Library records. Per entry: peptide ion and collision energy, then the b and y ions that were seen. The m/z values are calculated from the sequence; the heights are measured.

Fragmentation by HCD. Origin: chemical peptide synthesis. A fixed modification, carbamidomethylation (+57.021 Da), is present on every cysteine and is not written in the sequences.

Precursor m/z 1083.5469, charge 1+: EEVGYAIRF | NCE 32
259.09 | 22 <b2>
322.19 | 16 <y2>
358.16 | 8 <b3>
415.18 | 22 <b4>
435.27 | 5 <y3>
578.25 | 22 <b5>
649.28 | 30 <b6>
726.39 | 8 <y6>
825.46 | 100 <y7>
918.47 | 54 <b8>
954.50 | 54 <y8>

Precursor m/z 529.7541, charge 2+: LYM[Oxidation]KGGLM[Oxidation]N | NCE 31
133.06 | 54 <y1>
277.15 | 38 <b2>
280.10 | 34 <y2>
391.68 | 1 <y7^2+>
393.18 | 6 <y3>
424.19 | 13 <b3>
463.73 | 5 <b8^2+>
473.21 | 36 <y8^2+>
507.22 | 14 <y5>
552.29 | 2 <b4>
609.31 | 3 <b5>
635.32 | 43 <y6>
666.33 | 13 <b6>
779.41 | 20 <b7>
782.35 | 100 <y7>
926.45 | 6 <b8>
945.42 | 33 <y8>

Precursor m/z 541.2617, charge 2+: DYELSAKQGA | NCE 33
147.08 | 13 <y2>
275.14 | 19 <y3>
279.10 | 100 <b2>
281.15 | 3 <y6^2+>
403.23 | 39 <y4>
408.14 | 60 <b3>
474.27 | 26 <y5>
521.22 | 4 <b4>
561.30 | 64 <y6>
608.26 | 2 <b5>
674.38 | 33 <y7>
803.43 | 17 <y8>
935.45 | 2 <b8>

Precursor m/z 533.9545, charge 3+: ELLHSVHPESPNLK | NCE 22
147.11 | 7 <y1>
243.13 | 22 <b2>
260.20 | 2 <y2>
356.22 | 4 <b3>
392.71 | 100 <y7^2+>
408.72 | 15 <b7^2+>
461.24 | 5 <y8^2+>
493.28 | 5 <b4>
510.78 | 4 <y9^2+>
521.77 | 3 <b9^2+>
554.29 | 28 <y10^2+>
558.32 | 6 <y5>
580.31 | 2 <b5>
613.81 | 2 <b11^2+>
622.82 | 53 <y11^2+>
670.83 | 9 <b12^2+>
679.38 | 61 <b6>
687.37 | 3 <y6>
727.38 | 10 <b13^2+>
735.91 | 2 <y13^2+>
784.42 | 15 <y7>
816.44 | 22 <b7>

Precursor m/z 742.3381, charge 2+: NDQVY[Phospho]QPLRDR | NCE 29
175.12 | 79 <y1>
230.08 | 11 <b2>
290.15 | 14 <y2>
358.14 | 77 <b3>
457.20 | 32 <b4>
514.24 | 22 <y7^2+>
563.77 | 10 <y8^2+>
627.80 | 87 <y9^2+>
656.38 | 62 <y5>
685.32 | 48 <y10^2+>
700.23 | 32 <b5>
784.44 | 24 <y6>
828.29 | 13 <b6>
1027.47 | 100 <y7>
1126.54 | 34 <y8>
1194.53 | 10 <b9>
1309.56 | 66 <b10>

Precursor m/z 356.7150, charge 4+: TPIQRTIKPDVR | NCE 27
175.12 | 6 <y1>
199.11 | 3 <b2>
243.64 | 30 <y4^2+>
274.19 | 100 <y2>
298.68 | 5 <b5^2+>
307.68 | 4 <y5^2+>
312.19 | 1 <b3>
328.87 | 2 <y8^3+>
364.23 | 1 <y6^2+>
371.56 | 20 <y9^3+>
389.21 | 9 <y3>
409.25 | 60 <y10^3+>
441.60 | 87 <y11^3+>
486.27 | 56 <y4>
492.80 | 3 <y8^2+>
556.83 | 37 <y9^2+>
596.35 | 5 <b5>
613.37 | 31 <y10^2+>
614.36 | 15 <y5>

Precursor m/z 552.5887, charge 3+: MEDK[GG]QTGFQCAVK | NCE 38
147.11 | 94 <y1>
246.18 | 35 <y2>
261.09 | 50 <b2>
317.22 | 56 <y3>
477.25 | 85 <y4>
605.31 | 54 <y5>
746.31 | 13 <b5>
752.38 | 34 <y6>
809.40 | 100 <y7>
910.45 | 72 <y8>
1038.50 | 24 <y9>

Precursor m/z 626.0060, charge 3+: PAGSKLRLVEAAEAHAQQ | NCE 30
147.08 | 53 <y1>
169.10 | 41 <b2>
226.12 | 12 <b3>
275.14 | 24 <y2>
313.15 | 6 <b4>
346.17 | 18 <y3>
355.72 | 6 <b7^2+>
412.26 | 6 <b8^2+>
461.80 | 24 <b9^2+>
483.23 | 18 <y4>
526.32 | 24 <b10^2+>
554.27 | 18 <y5>
561.84 | 18 <b11^2+>
597.35 | 18 <b12^2+>
661.88 | 41 <b13^2+>
697.39 | 59 <b14^2+>
718.39 | 18 <y13^2+>
754.35 | 12 <y7>
765.92 | 47 <b15^2+>
782.43 | 18 <y14^2+>
801.44 | 47 <b16^2+>
825.38 | 12 <y8>
825.95 | 12 <y15^2+>
854.46 | 100 <y16^2+>
865.47 | 18 <b17^2+>
889.98 | 76 <y17^2+>
954.43 | 12 <y9>
1393.78 | 18 <b14>

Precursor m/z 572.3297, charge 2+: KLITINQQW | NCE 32
205.10 | 84 <y1>
242.19 | 20 <b2>
333.16 | 28 <y2>
342.23 | 13 <b6^2+>
355.27 | 100 <b3>
406.26 | 17 <b7^2+>
456.32 | 40 <b4>
470.28 | 5 <b8^2+>
569.40 | 67 <b5>
575.26 | 12 <y4>
683.45 | 26 <b6>
811.50 | 34 <b7>
902.47 | 4 <y7>
939.56 | 30 <b8>